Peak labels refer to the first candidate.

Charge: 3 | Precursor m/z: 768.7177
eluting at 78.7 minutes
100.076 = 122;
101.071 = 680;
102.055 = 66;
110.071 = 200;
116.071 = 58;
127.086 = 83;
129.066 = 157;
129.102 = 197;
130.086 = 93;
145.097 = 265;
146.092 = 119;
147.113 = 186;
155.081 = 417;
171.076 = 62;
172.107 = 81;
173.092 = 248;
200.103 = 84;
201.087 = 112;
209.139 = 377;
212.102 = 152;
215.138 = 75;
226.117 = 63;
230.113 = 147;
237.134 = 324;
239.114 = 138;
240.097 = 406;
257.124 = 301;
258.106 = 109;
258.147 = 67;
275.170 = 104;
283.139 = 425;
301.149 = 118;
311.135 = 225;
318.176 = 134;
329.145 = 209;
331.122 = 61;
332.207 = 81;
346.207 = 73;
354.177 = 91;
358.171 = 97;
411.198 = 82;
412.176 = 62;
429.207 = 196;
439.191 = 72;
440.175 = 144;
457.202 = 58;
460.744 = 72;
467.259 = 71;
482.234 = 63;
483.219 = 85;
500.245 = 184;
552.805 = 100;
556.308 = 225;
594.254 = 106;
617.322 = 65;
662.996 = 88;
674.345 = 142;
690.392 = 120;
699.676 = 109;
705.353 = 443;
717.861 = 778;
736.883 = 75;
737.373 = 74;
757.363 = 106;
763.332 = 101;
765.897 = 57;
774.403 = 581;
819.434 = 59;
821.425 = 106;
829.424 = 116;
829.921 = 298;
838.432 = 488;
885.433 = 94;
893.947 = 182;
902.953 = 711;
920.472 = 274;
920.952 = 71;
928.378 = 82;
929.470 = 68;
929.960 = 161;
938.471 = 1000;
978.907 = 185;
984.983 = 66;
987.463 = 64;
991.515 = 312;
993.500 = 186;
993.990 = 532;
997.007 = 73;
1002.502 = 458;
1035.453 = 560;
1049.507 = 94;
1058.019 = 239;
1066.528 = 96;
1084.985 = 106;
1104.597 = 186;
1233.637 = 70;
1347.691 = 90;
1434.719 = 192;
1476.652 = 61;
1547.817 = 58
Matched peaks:
147.113 → y1 +K
275.170 → y2 +Q
346.207 → y3 +A
690.392 → y6 +RST
819.434 → y7 +E
920.472 → y8 +T
460.744 → y8^2
991.515 → y9 +A
1104.597 → y10 +L
552.805 → y10^2
1233.637 → y11 +E
617.322 → y11^2
1347.691 → y12 +N
674.345 → y12^2
1434.719 → y13 +S
717.861 → y13^2
774.403 → y14^2 +L
838.432 → y15^2 +Q
902.953 → y16^2 +E
938.471 → y17^2 +A
1002.502 → y18^2 +Q
1066.528 → y19^2 +Q
173.092 → b2 +AT
301.149 → b3 +Q
429.207 → b4 +Q
500.245 → b5 +A
129.102 → y1-18
130.086 → y1-17
258.147 → y2-17
765.897 → y14-17^2
829.424 → y15-18^2
829.921 → y15-17^2
893.947 → y16-18^2
929.470 → y17-18^2
929.960 → y17-17^2
993.500 → y18-18^2
993.990 → y18-17^2
1058.019 → y19-17^2
155.081 → b2-18
283.139 → b3-18
411.198 → b4-18
482.234 → b5-18
483.219 → b5-17
145.097 → a2
172.107 → QA-28 internal
200.103 → QA internal
201.087 → AE internal
212.102 → TQ-18 internal
230.113 → TQ internal
240.097 → EQ-18 internal
257.124 → QQ internal
258.106 → EQ internal
311.135 → QAE-18 internal
329.145 → QAE internal
331.122 → SNE internal
358.171 → TQQ internal
457.202 → QQAE internal
101.071 → imm(Q)
102.055 → imm(E)
Best match: ATQQAEQLSNELATERSTAQK
Confidence: high
Error: -1.8 ppm; Matched intensity: 71%; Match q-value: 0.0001; Taxon: Homo sapiens; Measured neutral mass: 2303.131 Da; Residues whose order the peaks leave open: A1-T2, R16-T18

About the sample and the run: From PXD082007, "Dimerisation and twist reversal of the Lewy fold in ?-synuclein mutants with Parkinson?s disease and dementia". Sample organism: Homo sapiens. The proteins underwent trypsin digestion. The data were collected using HCD fragmentation.